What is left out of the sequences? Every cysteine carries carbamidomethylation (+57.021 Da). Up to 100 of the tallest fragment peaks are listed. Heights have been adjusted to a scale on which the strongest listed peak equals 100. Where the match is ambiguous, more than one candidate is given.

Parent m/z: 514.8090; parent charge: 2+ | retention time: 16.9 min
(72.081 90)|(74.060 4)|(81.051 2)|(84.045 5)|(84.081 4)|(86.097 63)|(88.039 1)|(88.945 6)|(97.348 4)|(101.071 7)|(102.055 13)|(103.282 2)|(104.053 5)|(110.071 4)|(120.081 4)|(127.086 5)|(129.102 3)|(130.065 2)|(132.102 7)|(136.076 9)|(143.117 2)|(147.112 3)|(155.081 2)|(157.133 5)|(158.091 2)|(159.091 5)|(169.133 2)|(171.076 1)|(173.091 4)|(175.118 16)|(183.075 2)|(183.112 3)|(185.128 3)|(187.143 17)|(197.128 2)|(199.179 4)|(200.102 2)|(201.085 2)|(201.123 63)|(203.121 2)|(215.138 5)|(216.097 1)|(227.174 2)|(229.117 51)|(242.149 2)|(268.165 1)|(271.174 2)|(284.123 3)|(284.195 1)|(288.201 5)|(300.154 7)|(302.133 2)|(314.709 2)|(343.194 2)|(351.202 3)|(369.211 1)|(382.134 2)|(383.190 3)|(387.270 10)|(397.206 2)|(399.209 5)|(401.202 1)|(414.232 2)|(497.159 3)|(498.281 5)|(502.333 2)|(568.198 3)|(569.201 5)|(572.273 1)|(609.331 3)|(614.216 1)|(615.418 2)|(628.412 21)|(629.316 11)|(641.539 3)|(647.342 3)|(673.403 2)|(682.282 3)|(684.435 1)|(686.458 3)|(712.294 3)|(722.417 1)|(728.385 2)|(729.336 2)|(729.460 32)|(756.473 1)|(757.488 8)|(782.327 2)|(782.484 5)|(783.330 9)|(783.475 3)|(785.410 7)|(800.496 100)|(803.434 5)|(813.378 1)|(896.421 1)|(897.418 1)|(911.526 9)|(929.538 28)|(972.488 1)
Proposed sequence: VEATLQVLR 99%
Modifications: none
Elemental formula: C45H81N13O14
Calculated mass: 1027.6026 Da
Precursor error: +0.8 ppm
Intensity explained: 74%
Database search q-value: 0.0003
Source protein: Rho GTPase activating protein 1 (ARHGAP1, A0A8C0SFP9)
Observed mass: 1027.603 Da
Ions assigned:
ion	m/z
y1	175.118
y2	288.201
y3	387.270
y5	628.412
y5²⁺	314.709
y6	729.460
y7	800.496
y8	929.538
b2	229.117
b3	300.154
b4	401.202
y1-NH3	158.091
y2-NH3	271.174
y7-H2O	782.484
y7-NH3	783.475
y8-H2O	911.526
b4-H2O	383.190
a2	201.123
internal AT-H2O	155.081
internal AT	173.091
internal EA-H2O	183.075
internal TL-CO	187.143
internal TL-H2O	197.128
internal EA	201.085
internal TL	215.138
internal LQ	242.149
internal EAT-H2O	284.123
internal EAT	302.133
internal TLQ	343.194
internal ATLQ	414.232
V immonium	72.081
T immonium	74.060
E-H2O immonium	84.045
L/I immonium	86.097
Q immonium	101.071
E immonium	102.055

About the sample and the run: Species of origin: Canis lupus lupus. Peptides were generated by digestion with trypsin. The spectra were recorded on Q Exactive.